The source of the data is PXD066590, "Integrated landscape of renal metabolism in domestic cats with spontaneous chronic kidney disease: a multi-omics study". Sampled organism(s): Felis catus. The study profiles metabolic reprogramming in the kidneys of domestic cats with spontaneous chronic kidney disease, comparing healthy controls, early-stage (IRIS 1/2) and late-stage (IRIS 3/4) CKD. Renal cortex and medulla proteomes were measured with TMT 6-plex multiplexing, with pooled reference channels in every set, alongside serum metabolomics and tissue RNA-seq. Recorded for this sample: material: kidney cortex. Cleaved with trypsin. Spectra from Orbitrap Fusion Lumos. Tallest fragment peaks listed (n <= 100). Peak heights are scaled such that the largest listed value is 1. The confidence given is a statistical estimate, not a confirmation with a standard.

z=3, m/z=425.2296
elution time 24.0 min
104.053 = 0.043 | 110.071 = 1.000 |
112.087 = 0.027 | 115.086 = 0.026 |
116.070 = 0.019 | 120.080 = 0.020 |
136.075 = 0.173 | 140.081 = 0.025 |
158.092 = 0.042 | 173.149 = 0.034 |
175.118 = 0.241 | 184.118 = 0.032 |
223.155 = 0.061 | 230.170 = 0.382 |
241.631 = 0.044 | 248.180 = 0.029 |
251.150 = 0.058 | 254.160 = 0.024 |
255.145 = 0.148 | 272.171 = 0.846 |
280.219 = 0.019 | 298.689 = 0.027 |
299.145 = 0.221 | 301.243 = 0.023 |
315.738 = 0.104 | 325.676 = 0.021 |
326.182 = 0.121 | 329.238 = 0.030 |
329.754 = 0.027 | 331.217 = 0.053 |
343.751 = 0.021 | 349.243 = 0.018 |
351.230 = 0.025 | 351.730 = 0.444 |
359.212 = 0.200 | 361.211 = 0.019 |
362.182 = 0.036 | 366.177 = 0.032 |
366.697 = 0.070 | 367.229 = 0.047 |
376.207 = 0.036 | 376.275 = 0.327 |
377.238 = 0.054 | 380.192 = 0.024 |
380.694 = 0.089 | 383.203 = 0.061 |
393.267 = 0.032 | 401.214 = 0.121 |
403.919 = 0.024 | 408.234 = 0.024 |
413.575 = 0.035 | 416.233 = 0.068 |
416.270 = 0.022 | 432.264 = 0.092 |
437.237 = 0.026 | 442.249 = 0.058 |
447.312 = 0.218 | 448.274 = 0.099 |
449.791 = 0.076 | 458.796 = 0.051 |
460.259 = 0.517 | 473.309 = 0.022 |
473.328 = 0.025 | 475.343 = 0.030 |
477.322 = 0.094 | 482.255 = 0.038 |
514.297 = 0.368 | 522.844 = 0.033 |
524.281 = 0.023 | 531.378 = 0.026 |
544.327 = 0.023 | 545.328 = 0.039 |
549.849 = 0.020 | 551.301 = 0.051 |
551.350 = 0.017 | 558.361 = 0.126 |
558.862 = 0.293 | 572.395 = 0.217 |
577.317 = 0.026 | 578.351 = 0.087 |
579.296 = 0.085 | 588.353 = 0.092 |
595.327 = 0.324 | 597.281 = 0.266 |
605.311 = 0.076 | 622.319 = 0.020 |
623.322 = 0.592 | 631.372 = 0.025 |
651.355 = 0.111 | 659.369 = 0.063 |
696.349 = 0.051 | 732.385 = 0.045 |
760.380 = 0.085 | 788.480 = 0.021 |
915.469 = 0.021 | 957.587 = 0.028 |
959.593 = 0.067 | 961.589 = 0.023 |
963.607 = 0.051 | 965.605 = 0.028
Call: [+229.1629]-ETYHIEPR 99%
Mods: a TMT 6/10/11-plex tag on the N-terminus | Molecular formula: C54[13C]4H89N14[15N]O17 | Theoretical neutral mass: 1272.6665 Da | Precursor mass error: +0.3 ppm | Matched intensity: 57% | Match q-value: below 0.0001 | Source protein: Peroxisomal bifunctional enzyme (EHHADH, A0ABI8A615) | Residues: 688-695 | Observed mass: 1272.667 Da | Stretches of unproven order: none
Explained peaks: {"110.071": "imm H", "112.087": "imm R-NH3", "136.075": "imm Y", "158.092": "y1-NH3", "175.118": "y1", "223.155": "int. HI-CO", "230.170": "tag ion", "251.150": "int. HI", "254.160": "y2-H2O", "255.145": "y2-NH3", "272.171": "y2", "326.182": "y5 2+", "331.217": "a1", "359.212": "b1", "362.182": "int. HIE-H2O", "380.192": "int. HIE", "380.694": "b4 2+", "383.203": "y3-H2O", "401.214": "y3", "432.264": "a2", "437.237": "b5 2+", "442.249": "b2-H2O", "460.259": "b2", "514.297": "y4", "595.327": "a3", "605.311": "b3-H2O", "623.322": "b3", "651.355": "y5", "732.385": "a4", "760.380": "b4", "915.469": "y7"}